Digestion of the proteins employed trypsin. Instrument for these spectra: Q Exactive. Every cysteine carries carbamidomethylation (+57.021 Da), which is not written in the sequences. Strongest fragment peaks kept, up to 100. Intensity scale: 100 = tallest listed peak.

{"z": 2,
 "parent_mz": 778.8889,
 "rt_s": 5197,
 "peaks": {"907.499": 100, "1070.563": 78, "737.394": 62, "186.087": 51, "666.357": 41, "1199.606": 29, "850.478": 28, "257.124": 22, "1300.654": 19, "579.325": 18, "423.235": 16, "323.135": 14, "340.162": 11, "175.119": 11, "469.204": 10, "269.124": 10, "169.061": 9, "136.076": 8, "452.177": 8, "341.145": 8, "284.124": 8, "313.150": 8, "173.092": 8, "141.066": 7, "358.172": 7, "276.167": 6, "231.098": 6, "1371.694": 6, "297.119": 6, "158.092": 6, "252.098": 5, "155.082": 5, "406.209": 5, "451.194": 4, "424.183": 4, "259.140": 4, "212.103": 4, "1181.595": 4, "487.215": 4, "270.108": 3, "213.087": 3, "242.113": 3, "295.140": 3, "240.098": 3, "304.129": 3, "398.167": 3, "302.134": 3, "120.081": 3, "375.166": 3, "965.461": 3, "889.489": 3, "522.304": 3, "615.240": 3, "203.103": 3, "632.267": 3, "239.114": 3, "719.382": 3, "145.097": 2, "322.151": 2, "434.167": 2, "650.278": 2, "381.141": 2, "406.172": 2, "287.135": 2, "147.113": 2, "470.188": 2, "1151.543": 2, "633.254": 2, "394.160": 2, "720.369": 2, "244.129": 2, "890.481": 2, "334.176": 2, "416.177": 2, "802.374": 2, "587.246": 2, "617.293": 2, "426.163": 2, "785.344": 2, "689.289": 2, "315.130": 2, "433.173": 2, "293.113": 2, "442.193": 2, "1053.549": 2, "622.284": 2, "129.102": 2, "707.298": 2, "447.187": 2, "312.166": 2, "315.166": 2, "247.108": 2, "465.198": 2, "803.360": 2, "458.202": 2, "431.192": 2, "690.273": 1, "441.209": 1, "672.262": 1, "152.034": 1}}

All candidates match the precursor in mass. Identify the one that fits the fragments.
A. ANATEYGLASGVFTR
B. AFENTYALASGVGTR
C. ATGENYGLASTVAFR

Candidate A. Number of matched b and y ions: 19 for A, 2 for B and 2 for C.

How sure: 99%
Matched peaks: 907.499 is y9; 1070.563 is y10; 737.394 is y7; 186.087 is b2; 666.357 is y6; 1199.606 is y11; 850.478 is y8; 257.124 is b3; 1300.654 is y12; 579.325 is y5; 423.235 is y3; 340.162 is b4-18; 175.119 is y1; 469.204 is b5-18; 269.124 is int(NAT-18); 169.061 is b2-17; 136.076 is imm(Y); 341.145 is b4-17; 284.124 is int(ATE-18); 173.092 is int(AT); 358.172 is b4; 276.167 is y2; 231.098 is int(TE); 1371.694 is y13; 158.092 is a2; 155.082 is int(AT-18); 406.209 is y3-17; 259.140 is y2-17; 1181.595 is y11-18; 487.215 is b5; 213.087 is int(TE-18); 240.098 is b3-17; 302.134 is int(ATE); 120.081 is imm(F); 889.489 is y9-18; 522.304 is y4; 203.103 is int(TE-28); 632.267 is b6-18; 239.114 is b3-18; 719.382 is y7-18; 145.097 is int(AT-28); 650.278 is b6; 287.135 is int(NAT); 470.188 is b5-17; 633.254 is b6-17; 394.160 is int(TEY); 720.369 is y7-17; 244.129 is int(SGV); 890.481 is y9-17; 334.176 is int(YGL); 416.177 is int(NATE); 802.374 is b8-18; 689.289 is b7-18; 293.113 is int(EY); 622.284 is a6; 707.298 is b7; 315.166 is int(ASGV); 465.198 is int(ATEY); 803.360 is b8-17; 690.273 is b7-17